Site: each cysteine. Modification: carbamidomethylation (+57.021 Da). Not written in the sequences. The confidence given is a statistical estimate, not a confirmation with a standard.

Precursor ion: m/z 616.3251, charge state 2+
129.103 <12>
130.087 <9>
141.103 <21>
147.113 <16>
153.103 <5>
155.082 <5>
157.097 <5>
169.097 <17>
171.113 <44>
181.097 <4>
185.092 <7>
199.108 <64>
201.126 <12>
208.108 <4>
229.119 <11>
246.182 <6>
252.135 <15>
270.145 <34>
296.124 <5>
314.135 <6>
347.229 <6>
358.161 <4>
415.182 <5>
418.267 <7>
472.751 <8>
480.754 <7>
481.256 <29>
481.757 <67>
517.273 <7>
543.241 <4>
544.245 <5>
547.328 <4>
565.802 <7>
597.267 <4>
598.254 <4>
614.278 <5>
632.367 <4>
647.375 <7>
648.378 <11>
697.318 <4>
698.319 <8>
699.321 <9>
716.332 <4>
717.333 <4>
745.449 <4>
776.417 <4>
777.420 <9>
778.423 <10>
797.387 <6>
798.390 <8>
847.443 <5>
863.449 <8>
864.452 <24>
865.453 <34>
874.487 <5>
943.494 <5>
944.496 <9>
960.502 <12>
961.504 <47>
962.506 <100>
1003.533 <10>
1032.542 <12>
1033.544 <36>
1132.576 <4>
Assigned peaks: 147.113 is y1, 201.126 is a2, 129.103 is y1-H2O, 229.119 is b2, 1003.533 is y8, 130.087 is y1-NH3, 874.487 is y7, 1132.576 is y9, 358.161 is b3, 632.367 is y5, 745.449 is y6
Possible peptides:
- VEEELDELKK | 90%
Mods: none
Molecular formula: C53H90N12O21
Monoisotopic mass: 1230.6343 Da
Backbone bonds with an ion: 6 of 9
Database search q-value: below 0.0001
Neutral mass: 1230.636 Da
Stretches of unproven order: D6-K9

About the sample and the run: Source species: Moorella thermoacetica ATCC 39073. Experimental condition: strain: ATCC 39073. The peptides come from proteins digested with trypsin. The peptide ions were fragmented by HCD; the mass spectrometer was Orbitrap Fusion Lumos.